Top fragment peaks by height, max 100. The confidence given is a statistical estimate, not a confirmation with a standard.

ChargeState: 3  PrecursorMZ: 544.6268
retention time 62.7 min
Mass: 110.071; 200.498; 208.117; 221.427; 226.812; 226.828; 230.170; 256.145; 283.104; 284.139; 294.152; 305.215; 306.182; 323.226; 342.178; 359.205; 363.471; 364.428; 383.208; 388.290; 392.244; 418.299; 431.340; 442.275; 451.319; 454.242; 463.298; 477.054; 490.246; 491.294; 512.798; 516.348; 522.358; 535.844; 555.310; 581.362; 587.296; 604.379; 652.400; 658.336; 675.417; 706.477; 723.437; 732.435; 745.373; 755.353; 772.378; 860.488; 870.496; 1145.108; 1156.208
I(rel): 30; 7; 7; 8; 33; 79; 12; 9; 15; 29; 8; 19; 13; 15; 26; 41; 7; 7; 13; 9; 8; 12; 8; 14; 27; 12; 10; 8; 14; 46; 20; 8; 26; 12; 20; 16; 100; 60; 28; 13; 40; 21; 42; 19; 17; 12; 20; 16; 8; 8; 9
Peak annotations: 359.205 -> y3 +PSR; 490.246 -> y4 +M; 587.296 -> y5 +P; 294.152 -> y5++; 658.336 -> y6 +A; 772.378 -> y7 +N; 491.294 -> b1 +[TMTpro]-W; 604.379 -> b2 +L; 675.417 -> b3 +A; 732.435 -> b4 +G; 860.488 -> b5 +Q; 342.178 -> y3-NH3; 755.353 -> y7-NH3; 463.298 -> a1; 305.215 -> whole tag
Possible peptides:
  [TMTpro]-WLAGQNAPMPSR (0.99)
Modifications: a TMTpro tag on the N-terminus | Molecular formula: C66[13C]7H115N19[15N]2O19S | Intensity explained: 42% | Cleavages seen: 9 of 11 | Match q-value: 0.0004 | Order not fixed by the main ion series: P10-R12

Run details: Protease: trypsin. Acquisition was done on Orbitrap Fusion Lumos.